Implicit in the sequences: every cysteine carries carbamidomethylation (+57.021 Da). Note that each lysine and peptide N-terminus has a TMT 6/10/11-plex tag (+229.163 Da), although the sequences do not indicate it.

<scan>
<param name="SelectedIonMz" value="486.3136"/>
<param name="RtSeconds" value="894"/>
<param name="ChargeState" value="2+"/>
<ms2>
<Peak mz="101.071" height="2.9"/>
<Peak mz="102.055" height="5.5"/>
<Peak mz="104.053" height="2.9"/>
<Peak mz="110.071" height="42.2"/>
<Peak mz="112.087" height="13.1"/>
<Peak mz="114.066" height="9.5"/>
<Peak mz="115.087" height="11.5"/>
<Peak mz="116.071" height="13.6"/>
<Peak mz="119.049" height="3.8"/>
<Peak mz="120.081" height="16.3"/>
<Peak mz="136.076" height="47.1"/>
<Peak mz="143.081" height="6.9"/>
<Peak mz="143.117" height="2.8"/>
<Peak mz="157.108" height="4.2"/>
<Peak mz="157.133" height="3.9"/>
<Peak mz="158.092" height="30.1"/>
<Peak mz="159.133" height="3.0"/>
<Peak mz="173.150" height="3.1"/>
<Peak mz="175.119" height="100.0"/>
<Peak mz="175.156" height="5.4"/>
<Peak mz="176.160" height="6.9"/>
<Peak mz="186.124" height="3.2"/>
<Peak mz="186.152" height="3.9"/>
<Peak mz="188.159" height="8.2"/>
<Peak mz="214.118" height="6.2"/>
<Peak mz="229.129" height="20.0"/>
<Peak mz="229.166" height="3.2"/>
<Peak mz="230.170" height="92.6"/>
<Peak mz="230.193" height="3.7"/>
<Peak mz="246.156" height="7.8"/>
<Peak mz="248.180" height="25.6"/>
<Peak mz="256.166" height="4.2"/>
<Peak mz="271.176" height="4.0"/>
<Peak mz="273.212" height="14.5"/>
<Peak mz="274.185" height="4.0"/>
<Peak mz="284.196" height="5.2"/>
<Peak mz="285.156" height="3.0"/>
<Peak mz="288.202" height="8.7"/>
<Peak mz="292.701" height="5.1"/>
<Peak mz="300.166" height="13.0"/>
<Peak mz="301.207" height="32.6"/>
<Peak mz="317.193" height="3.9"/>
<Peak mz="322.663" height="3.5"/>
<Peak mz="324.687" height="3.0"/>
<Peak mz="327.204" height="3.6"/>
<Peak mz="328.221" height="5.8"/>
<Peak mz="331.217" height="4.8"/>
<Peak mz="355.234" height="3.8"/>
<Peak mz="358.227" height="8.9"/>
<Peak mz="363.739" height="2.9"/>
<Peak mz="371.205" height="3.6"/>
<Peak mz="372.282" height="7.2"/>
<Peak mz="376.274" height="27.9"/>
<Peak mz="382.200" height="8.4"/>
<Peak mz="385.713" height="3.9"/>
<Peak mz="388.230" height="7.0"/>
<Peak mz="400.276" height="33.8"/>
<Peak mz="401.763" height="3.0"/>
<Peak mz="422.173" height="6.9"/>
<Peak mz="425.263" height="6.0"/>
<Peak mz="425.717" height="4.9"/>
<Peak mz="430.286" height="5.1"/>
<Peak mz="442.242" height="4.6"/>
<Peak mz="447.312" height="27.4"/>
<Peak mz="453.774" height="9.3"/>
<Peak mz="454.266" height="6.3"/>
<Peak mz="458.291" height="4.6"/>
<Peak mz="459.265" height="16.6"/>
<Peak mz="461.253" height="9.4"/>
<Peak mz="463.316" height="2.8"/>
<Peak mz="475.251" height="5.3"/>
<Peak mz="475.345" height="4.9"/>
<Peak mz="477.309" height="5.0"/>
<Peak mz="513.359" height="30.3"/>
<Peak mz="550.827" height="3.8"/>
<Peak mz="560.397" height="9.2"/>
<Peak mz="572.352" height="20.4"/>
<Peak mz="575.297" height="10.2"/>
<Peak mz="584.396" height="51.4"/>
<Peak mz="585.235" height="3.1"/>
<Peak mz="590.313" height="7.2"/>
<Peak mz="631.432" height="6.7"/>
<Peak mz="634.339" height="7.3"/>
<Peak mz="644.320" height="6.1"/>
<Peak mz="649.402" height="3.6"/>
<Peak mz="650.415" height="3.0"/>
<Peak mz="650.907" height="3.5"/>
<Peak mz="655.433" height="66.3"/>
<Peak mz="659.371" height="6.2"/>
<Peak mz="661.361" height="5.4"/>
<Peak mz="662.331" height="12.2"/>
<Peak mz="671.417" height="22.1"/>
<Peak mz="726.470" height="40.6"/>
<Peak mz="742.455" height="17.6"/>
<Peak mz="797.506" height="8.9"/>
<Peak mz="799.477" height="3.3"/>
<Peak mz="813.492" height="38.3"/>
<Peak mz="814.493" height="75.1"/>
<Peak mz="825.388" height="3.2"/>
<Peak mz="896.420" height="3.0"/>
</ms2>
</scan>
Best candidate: AVIAAAAR
Confidence: 80%
Next best: AVLAAAAR 20%
The sequence fits with Ile and with Leu.
Precursor neutral mass: 970.613 Da
Peaks accounted for under the best match: y1 (175.119); y2 (246.156); y3 (317.193); y4 (388.230); y5 (459.265); y6 (572.352); y7 (671.417); b1 (301.207); b2 (400.276); b3 (513.359); b4 (584.396); b5 (655.433); b6 (726.470); b7 (797.506); y1-H2O (157.108); y1-NH3 (158.092); y2-NH3 (229.129); y3-NH3 (300.166); y4-NH3 (371.205); y5-NH3 (442.242); a1 (273.212); a2 (372.282); p-H2O 2+ (477.309); int AA-CO (115.087); int AA (143.081); int AAA (214.118); int IAA (256.166); int VIA (284.196); int AAAA (285.156); int IAAA (327.204); int VIAA (355.234); immonium R-NH3 (112.087); tag ion (230.170)

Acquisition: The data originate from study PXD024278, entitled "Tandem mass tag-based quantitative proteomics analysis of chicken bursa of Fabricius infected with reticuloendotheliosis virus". Sampled organism(s): Gallus gallus. Protease for the digest: trypsin. The mass spectrometer used was Q Exactive Plus, with HCD as the fragmentation method.